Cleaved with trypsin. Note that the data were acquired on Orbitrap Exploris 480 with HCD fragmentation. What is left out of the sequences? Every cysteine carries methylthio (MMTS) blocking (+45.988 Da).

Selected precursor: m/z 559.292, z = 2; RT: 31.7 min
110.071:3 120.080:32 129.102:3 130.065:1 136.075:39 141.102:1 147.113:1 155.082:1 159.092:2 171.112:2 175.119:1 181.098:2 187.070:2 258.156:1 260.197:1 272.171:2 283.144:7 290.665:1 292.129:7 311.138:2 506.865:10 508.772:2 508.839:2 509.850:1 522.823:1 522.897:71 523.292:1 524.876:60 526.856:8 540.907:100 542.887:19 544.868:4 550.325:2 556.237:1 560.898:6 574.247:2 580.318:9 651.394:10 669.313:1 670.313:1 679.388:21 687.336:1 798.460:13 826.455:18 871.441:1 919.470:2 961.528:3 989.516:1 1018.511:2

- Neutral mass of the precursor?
  By the relation M = (m/z − 1.00728) × 2, M is 1116.569 Da.

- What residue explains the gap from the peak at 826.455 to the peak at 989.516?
  The spacing comes out at 163.061. That corresponds to tyrosine (Y), residue mass 163.063.

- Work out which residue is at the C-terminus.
  The residue is lysine (K).

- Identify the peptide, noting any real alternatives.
  - QYFTRM[Oxidation]KK | 95%

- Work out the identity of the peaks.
  120.080 = F immonium | 129.102 = y_1-H2O+ | 136.075 = Y immonium | 147.113 = y_1+ | 292.129 = b_2+ | 679.388 = y_5+ | 826.455 = y_6+ | 989.516 = y_7+

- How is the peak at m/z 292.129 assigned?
  m/z 292.129: b_2+, the first 2 residues (QY), charge 1+.

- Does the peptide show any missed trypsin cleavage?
  2 found, after R5 and K7.

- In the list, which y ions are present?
  y1, y5, y6 and y7.